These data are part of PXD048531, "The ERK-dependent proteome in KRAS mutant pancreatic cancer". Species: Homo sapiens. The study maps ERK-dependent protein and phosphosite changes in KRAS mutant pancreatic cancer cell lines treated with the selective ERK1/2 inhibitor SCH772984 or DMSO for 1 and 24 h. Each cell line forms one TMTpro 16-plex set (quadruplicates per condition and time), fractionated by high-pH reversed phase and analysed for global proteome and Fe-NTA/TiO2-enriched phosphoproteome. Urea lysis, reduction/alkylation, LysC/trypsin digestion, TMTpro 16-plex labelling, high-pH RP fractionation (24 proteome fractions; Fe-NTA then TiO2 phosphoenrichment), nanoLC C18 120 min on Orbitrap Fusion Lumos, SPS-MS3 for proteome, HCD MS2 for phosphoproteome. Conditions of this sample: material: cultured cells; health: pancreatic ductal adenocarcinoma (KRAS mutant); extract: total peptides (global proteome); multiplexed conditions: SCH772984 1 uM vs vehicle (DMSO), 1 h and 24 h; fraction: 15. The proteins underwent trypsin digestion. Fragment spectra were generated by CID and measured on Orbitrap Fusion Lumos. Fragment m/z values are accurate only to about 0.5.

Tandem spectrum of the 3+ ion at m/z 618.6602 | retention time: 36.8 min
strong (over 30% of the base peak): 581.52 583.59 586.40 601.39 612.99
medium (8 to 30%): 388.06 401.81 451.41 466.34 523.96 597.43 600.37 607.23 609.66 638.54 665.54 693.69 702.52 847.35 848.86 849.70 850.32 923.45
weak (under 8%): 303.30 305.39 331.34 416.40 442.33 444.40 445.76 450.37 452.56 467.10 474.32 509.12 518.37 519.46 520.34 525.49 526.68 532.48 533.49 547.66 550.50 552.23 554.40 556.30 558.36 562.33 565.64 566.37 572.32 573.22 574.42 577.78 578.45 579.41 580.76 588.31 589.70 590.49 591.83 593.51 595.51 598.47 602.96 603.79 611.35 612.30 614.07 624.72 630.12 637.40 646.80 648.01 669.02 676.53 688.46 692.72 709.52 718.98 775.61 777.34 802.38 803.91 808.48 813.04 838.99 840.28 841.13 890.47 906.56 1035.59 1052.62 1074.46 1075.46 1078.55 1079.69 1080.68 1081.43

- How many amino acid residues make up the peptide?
  10 amino acid residues.

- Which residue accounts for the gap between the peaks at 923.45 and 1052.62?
  Observed 129.17, residue mass 129.04, matched to glutamate (E).

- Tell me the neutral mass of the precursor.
  First m/z − 1.00728, then × 3: 1852.959 Da.

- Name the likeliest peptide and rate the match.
  - [TMTpro]-VNFHEDDNQK[TMTpro] - firm, 99%

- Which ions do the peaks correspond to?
  401.81 = b4²⁺ | 451.41 = y1 | 452.56 = y1 13C | 466.34 = b5²⁺ | 518.37 = b2 | 523.96 = b6²⁺ | 579.41 = y2 | 581.52 = b7²⁺ | 586.40 = y7-H2O²⁺ | 595.51 = y7²⁺ | 612.99 = p-H2O³⁺ | 638.54 = b8²⁺ | 665.54 = b3 | 669.02 = y8²⁺ | 693.69 = y3 or b9-H2O²⁺ | 702.52 = b9²⁺ | 802.38 = b4 | 808.48 = y4 | 923.45 = y5 | 1052.62 = y6

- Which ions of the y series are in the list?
  y1, y2, y4, y5, y6, y7 and y8.

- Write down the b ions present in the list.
  b2, b3, b4, b5, b6, b7, b8 and b9.

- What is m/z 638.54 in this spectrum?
  The peak at m/z 638.54 is the ion b8²⁺, which here means the first 8 residues (VNFHEDDN), charge 2+.